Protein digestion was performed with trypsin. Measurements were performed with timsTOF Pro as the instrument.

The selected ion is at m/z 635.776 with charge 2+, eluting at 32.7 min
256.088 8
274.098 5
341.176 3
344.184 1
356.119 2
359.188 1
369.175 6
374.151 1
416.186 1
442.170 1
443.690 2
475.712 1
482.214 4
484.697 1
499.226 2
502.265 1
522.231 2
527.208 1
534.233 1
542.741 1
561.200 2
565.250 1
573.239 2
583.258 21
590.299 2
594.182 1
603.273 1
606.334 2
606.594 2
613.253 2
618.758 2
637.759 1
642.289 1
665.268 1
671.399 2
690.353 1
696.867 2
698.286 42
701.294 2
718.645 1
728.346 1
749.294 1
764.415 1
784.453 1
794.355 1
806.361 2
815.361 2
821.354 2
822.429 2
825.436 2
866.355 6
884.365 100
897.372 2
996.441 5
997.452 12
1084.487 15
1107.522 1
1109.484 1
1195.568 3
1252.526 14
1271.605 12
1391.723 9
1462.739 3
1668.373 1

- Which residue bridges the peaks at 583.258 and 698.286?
  Peak-to-peak difference 115.028; matches aspartate (D), residue mass 115.027.

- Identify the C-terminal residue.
  R, that is, arginine.

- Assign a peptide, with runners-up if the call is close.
  1. GESIWDTFC[Carbamidomethyl]R, very high, 99%

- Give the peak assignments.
  256.088 b3-H2O; 274.098 b3; 369.175 b4-H2O; 482.214 y3; 499.226 y7^2+; 534.233 y8-NH3^2+; 542.741 y8^2+; 565.250 y4-H2O; 583.258 y4; 698.286 y5; 866.355 y6-H2O; 884.365 y6; 997.452 y7; 1084.487 y8

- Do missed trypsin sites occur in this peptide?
  No, none.

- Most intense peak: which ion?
  The peak at m/z 884.365 is y6: the last 6 residues (WDTFCR), charge 1+.